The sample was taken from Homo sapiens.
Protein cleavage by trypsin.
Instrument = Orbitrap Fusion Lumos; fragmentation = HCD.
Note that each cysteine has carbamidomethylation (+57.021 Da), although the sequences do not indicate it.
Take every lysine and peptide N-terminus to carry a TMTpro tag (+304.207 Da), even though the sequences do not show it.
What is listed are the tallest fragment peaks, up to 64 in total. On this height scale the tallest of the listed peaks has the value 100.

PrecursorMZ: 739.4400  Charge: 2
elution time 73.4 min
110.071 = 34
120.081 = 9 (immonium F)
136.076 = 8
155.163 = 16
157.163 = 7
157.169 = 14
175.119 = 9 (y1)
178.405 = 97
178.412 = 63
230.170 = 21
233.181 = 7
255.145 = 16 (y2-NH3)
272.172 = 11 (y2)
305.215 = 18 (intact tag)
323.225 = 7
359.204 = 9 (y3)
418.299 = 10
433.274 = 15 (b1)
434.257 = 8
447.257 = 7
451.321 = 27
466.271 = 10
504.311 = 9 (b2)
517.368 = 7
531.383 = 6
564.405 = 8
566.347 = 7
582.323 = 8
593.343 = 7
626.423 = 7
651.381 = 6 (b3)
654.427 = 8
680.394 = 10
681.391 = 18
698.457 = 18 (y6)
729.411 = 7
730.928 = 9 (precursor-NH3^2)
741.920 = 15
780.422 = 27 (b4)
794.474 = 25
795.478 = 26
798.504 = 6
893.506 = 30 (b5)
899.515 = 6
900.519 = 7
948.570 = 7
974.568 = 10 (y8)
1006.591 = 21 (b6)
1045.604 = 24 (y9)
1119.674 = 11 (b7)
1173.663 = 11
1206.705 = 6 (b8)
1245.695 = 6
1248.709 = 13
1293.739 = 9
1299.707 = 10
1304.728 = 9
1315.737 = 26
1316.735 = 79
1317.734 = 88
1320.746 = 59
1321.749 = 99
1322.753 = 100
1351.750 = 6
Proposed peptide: QAFELILSPR
Match confidence: 0.99
Other contenders: none
Modifications: only the fixed ones
Monoisotopic mass: 1476.8625 Da
Error: +2.0 ppm
Explained intensity: 20%
Cleavages seen: 9 of 9
Protein's organism: Homo sapiens
Precursor neutral mass: 1476.865 Da
Cleavage: one end was not made by the enzyme